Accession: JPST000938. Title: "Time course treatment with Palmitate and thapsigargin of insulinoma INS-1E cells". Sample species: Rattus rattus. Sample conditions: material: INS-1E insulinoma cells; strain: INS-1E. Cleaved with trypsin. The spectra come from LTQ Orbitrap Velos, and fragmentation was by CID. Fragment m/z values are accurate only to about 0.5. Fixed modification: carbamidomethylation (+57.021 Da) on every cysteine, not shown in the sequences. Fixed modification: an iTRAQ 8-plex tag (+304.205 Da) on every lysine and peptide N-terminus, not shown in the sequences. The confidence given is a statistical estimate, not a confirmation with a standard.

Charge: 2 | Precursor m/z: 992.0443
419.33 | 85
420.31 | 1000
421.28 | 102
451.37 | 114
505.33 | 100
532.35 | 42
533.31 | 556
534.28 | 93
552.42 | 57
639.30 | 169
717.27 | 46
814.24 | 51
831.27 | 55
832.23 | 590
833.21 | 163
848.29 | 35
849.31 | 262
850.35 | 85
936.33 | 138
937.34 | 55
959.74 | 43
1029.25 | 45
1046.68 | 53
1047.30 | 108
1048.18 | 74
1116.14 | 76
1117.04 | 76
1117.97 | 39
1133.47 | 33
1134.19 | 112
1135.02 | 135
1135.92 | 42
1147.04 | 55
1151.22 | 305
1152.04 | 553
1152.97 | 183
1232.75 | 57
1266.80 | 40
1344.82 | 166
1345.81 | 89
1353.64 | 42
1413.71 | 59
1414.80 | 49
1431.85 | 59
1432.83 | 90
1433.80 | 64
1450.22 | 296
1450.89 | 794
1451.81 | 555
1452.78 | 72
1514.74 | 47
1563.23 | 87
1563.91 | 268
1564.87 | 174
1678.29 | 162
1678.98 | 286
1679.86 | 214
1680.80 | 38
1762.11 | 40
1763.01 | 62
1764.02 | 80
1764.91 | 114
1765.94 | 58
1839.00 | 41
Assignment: DIPSDSQSPISTK
Probability correct: 0.99
PTMs: only the fixed ones
Elemental formula: C71[13C]14H143N21[15N]2O30
Monoisotopic mass: 1982.0782 Da
Precursor error: -2.1 ppm
Matched intensity: 71%
Bond coverage: 10 of 12
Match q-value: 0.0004
Protein match: Myb-binding protein 1A (Mybbp1a, O35821)
Location: 1159-1171
Precursor neutral mass: 1982.074 Da
Explained peaks: 451.37 -> y1+ +K | 552.42 -> y2+ +T | 639.30 -> y3+ +S | 849.31 -> y5+ +PI | 936.33 -> y6+ +S | 1152.04 -> y8+ +SQ | 1266.80 -> y9+ +D | 1353.64 -> y10+ +S | 1450.89 -> y11+ +P | 1563.91 -> y12+ +I | 420.31 -> b1+ +D | 533.31 -> b2+ +I | 717.27 -> b4+ +PS | 832.23 -> b5+ +D | 1047.30 -> b7+ +SQ | 1344.82 -> b10+ +SPI | 1431.85 -> b11+ +S | 1046.68 -> y7-H2O+ | 1432.83 -> y11-H2O+ | 814.24 -> b5-H2O+ | 1413.71 -> b11-H2O+ | 1514.74 -> b12-H2O+ | 505.33 -> a2+ | 421.28 -> b1+ isotope | 534.28 -> b2+ isotope | 833.21 -> b5+ isotope | 850.35 -> y5+ isotope | 937.34 -> y6+ isotope | 1048.18 -> b7+ isotope | 1152.97 -> y8+ isotope | 1345.81 -> b10+ isotope | 1451.81 -> y11+ isotope | 1564.87 -> y12+ isotope